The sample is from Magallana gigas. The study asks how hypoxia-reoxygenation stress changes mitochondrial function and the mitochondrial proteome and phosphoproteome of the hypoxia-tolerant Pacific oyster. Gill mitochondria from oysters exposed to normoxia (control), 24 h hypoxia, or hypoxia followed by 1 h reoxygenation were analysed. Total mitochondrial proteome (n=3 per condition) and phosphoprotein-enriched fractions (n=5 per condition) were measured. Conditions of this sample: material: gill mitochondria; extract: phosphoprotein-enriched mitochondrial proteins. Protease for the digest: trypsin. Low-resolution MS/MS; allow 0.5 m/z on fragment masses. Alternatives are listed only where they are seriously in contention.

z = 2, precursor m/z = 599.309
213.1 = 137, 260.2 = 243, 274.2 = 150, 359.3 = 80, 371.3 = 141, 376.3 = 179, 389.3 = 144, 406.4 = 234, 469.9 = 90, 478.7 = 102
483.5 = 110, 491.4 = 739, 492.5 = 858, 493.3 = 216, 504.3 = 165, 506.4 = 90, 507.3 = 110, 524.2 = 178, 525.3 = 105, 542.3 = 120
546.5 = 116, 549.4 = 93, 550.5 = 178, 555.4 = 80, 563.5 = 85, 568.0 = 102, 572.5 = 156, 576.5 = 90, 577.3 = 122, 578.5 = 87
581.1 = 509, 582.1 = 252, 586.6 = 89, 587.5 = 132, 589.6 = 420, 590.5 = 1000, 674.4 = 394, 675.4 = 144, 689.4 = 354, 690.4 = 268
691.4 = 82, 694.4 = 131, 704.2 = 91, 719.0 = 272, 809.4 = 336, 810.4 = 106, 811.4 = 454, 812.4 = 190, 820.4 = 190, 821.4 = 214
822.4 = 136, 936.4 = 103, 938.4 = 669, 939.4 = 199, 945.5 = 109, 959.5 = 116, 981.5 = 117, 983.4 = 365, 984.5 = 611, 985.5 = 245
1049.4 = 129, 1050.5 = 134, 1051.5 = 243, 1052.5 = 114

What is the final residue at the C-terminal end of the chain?
The residue is lysine (K).

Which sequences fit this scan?
SEGLHAVDEIK
How sure: very high

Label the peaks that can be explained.
260.2 is y2, 274.2 is b3, 389.3 is y3, 406.4 is y7²⁺, 491.4 is y9²⁺, 504.3 is y4, 524.2 is b5, 577.3 is b6-H2O, 590.5 is p-H2O²⁺, 674.4 is y6, 675.4 is y6+i, 694.4 is b7, 809.4 is b8, 810.4 is b8+i, 811.4 is y7, 812.4 is y7+i, 938.4 is b9, 939.4 is b9+i, 981.5 is y9, 1051.5 is b10, 1052.5 is b10+i

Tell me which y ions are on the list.
y2, y3, y4, y6, y7 and y9.

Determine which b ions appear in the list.
b3, b5, b7, b8, b9 and b10.

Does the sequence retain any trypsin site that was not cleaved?
Zero.